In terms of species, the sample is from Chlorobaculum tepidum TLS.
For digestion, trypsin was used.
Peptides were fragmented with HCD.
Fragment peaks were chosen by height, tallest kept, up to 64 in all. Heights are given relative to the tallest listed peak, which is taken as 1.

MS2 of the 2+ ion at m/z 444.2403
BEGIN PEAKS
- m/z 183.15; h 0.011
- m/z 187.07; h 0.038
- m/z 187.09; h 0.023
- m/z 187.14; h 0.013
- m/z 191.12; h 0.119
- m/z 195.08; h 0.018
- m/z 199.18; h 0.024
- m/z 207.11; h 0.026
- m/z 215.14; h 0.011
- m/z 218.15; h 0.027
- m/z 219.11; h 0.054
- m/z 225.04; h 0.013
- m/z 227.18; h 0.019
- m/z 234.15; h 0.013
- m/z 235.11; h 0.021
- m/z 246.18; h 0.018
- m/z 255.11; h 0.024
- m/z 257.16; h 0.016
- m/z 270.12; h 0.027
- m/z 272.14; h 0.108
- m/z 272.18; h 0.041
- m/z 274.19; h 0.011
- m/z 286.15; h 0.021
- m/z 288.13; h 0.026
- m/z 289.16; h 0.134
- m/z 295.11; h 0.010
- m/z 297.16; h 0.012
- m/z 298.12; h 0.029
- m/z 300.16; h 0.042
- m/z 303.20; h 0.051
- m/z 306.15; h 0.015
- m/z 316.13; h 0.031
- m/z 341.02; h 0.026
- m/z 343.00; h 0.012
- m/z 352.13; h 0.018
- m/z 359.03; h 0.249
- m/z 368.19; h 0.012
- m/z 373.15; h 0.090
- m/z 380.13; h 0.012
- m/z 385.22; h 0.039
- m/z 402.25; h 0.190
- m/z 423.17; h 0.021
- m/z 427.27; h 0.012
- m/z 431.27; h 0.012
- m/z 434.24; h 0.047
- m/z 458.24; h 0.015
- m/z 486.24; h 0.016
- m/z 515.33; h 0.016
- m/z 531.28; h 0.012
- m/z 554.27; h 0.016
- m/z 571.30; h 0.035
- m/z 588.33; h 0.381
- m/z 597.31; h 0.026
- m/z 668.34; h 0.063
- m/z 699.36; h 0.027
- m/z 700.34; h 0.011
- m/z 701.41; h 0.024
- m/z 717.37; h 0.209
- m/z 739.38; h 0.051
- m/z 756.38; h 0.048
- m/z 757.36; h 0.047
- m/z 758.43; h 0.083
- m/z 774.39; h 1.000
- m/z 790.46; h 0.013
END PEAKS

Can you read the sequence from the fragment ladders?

The 2+ precursor ion, m/z 444.2403, has neutral mass 886.466 Da.

y series, C-terminal residue first, counted from water plus a proton (19.018):
y2 289.16: +270.14 = a mass that would fit N + R
y3 402.25: +113.09 = L/I
y4 588.33: +186.08 = W
y5 717.37: +129.04 = E
y6 774.39: +57.02 = G
MH+ exceeds the last y ion by 113.08, corresponding to L/I

b series, read from the N-terminus, beginning at a proton (1.007):
b ion 300.16: +299.15 = a mass that would fit L/I + W
b ion 486.24: +186.08 = W
Remainder from the last b ion to MH+ minus water: 383.22 = an unread stretch

Together the steps give LGEWL<gap 270.14>, with each open stretch written as its mass. Read L as L or I.

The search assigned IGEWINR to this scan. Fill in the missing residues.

270.14 = NR (calculated 270.144)
Whole peptide: calculated 886.466 Da, measured 886.466.

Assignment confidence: near certain
Explained peaks: [(774.39, "y6"), (588.33, "y4"), (717.37, "y5"), (402.25, "y3"), (289.16, "y2"), (272.14, "y2-NH3"), (373.15, "internal GEW"), (756.38, "y6-H2O"), (757.36, "y6-NH3"), (300.16, "b3"), (385.22, "y3-NH3"), (187.07, "internal GE"), (571.30, "y4-NH3"), (316.13, "internal EW"), (298.12, "internal EW-H2O"), (699.36, "y5-H2O"), (288.13, "internal EW-CO"), (286.15, "y4-NH3^2"), (486.24, "b4"), (458.24, "a4"), (700.34, "y5-NH3")]
Looks chimeric with: FAAYMGVK (2+, m/z 443.73): b2 219.11, y2 246.18, y3 303.20, y4 434.24, y5 597.31, y6 668.34, y7 739.38